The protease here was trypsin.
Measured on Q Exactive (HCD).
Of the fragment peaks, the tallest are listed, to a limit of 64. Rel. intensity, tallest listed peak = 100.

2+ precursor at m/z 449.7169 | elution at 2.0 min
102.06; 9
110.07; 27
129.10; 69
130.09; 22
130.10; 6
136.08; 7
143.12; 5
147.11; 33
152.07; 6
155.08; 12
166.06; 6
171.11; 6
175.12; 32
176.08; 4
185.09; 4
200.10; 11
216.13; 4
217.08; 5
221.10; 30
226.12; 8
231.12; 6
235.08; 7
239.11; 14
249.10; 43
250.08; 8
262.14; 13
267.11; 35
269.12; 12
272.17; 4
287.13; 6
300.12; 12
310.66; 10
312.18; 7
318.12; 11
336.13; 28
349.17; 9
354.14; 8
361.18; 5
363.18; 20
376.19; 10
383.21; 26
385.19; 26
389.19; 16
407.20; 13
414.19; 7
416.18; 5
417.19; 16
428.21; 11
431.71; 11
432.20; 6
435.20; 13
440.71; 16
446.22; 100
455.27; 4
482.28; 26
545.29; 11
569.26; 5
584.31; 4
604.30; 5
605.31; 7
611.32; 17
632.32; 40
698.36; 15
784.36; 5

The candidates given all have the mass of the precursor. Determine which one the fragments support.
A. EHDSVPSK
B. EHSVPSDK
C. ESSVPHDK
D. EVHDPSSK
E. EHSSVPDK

Answer: B
How many b and y ions match? 4 for A, 9 for B, 4 for C, 2 for D and 7 for E.

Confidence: very high, 99%
Explained peaks: 102.06 a1 | 110.07 imm. H | 129.10 y1-H2O | 130.09 y1-NH3 | 147.11 y1 | 185.09 int(PS) | 239.11 a2 | 249.10 b2-H2O | 262.14 y2 | 267.11 b2 | 300.12 int(PSD) | 336.13 b3-H2O | 349.17 y3 | 354.14 b3 | 376.19 y7-H2O++ | 385.19 y7++ | 428.21 y4-H2O | 435.20 b4-H2O | 440.71 prec-H2O++ | 446.22 y4 | 545.29 y5 | 632.32 y6